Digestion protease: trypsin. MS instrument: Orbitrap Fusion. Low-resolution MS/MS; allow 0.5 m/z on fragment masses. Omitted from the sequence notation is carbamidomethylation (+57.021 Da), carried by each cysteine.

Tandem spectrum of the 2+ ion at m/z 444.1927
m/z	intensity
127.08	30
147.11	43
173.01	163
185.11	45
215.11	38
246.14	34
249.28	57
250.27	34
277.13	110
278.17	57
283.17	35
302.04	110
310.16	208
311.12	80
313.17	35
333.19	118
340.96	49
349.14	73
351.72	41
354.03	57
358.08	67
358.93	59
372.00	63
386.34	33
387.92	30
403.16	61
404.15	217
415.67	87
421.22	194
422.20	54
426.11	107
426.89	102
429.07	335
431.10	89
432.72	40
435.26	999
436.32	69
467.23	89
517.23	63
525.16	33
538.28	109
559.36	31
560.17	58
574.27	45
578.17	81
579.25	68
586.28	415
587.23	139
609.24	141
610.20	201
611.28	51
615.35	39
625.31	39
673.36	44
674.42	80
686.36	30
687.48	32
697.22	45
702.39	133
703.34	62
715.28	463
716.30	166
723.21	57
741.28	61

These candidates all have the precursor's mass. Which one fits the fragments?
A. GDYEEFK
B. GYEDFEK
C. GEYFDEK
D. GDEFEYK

Answer: D
Totals of matched b and y ions: 7 for A, 4 for B, 4 for C and 10 for D.

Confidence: very strong
Annotated peaks: 147.11 y1, 173.01 b2, 302.04 b3, 310.16 y2, 415.67 y6^2+, 421.22 y3-H2O, 431.10 b4-H2O, 435.26 precursor-H2O^2+, 560.17 b5-H2O, 578.17 b5, 586.28 y4, 587.23 y4 M+1, 697.22 y5-H2O, 715.28 y5, 716.30 y5 M+1, 723.21 b6-H2O, 741.28 b6